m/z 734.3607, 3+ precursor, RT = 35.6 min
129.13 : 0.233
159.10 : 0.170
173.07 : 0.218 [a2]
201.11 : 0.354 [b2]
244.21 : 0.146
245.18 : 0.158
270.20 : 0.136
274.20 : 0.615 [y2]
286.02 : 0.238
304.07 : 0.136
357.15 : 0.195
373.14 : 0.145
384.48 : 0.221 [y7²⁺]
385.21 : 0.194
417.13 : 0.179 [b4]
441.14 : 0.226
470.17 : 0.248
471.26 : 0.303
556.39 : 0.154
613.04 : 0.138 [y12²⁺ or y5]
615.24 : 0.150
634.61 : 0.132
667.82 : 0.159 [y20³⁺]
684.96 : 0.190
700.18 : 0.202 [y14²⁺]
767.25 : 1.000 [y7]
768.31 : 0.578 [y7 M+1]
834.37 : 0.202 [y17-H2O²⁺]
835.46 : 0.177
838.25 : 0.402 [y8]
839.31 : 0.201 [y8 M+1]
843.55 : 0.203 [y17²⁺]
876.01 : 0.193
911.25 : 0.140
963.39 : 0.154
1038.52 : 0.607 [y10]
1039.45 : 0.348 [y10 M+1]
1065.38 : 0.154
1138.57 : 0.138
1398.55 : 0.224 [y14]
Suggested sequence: ISDTVSAESSSVSLAPGHSDVR
ID confidence: 0.90
Modifications: none | Elemental formula: C90H149N27O37 | Calculated mass: 2200.0608 Da | Error: -0.2 ppm | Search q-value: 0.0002 | Residues the ladder does not order: I1-S2, D3-T4, S6-E8, S9-V12, S13-L14, P16-D20, V21-R22

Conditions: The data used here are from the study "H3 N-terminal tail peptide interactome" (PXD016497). Organism of origin: Xenopus laevis. Sample conditions: material: egg extract; extract: biotinylated H3.3 N-terminal tail peptide pull-down, streptavidin beads. The enzyme used for digestion was trypsin. Instrument = Orbitrap Fusion; fragmentation = HCD. The fragment scans are low resolution (about ±0.5 m/z).